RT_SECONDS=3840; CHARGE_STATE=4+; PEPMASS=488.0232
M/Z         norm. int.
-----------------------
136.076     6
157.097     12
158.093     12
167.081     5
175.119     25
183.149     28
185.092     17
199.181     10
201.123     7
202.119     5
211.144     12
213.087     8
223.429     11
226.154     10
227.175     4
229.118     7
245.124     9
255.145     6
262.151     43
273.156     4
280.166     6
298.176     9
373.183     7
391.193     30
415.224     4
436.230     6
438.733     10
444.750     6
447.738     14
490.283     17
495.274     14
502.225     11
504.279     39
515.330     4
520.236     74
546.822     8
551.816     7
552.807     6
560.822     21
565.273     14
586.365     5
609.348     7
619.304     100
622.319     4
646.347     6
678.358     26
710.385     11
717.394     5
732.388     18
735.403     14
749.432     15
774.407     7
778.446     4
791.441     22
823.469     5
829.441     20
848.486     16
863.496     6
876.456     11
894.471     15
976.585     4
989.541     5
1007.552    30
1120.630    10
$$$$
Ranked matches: {"GSKPKPDPSILPIVEESR": "99%"}
Calculated mass: 1948.0629 Da
Matched intensity: 76%
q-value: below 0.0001
From protein: Peroxisomal fatty acid beta-oxidation multifunctional protein (KK1_013290, A0A151TIU1)
Protein positions: 587-604
Organism: Cajanus cajan
Precursor neutral mass: 1948.064 Da
Order not shown by the fragments: G1-K3, P4-D7, P8-S9
Fragment assignments: 619.304 (y5+), 520.236 (y4+), 262.151 (y2+), 504.279 (b10++), 391.193 (y3+), 1007.552 (b10+), 183.149 (int LP-CO), 175.119 (y1+), 560.822 (b11++), 829.441 (y7+), 732.388 (y6+), 185.092 (int PS), 894.471 (b9+), 447.738 (b9++), 495.274 (b10-H2O++), 157.097 (int PS-CO), 211.144 (int LP), 158.093 (y1-NH3+), 876.456 (b9-H2O+), 710.385 (b7+), 502.225 (y4-H2O+), 226.154 (int KP), 199.181 (int IL-CO), 1120.630 (b11+), 438.733 (b9-H2O++), 298.176 (int PSI), 245.124 (y2-NH3+), 213.087 (int PD), 551.816 (b11-H2O++), 229.118 (int VE), 373.183 (y3-H2O+), 609.348 (b12++), 201.123 (int SI), 280.166 (int PSI-H2O), 255.145 (b3-H2O+), 989.541 (b10-H2O+), 167.081 (int PS-H2O), 227.175 (int IL), 273.156 (b3+), 415.224 (y7++), 622.319 (int PKPDPS)

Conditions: The sample was prepared from Cajanus cajan. Experimental condition: material: leaf. The proteins were cleaved with trypsin. The mass spectrometer used for acquisition was Q Exactive HF.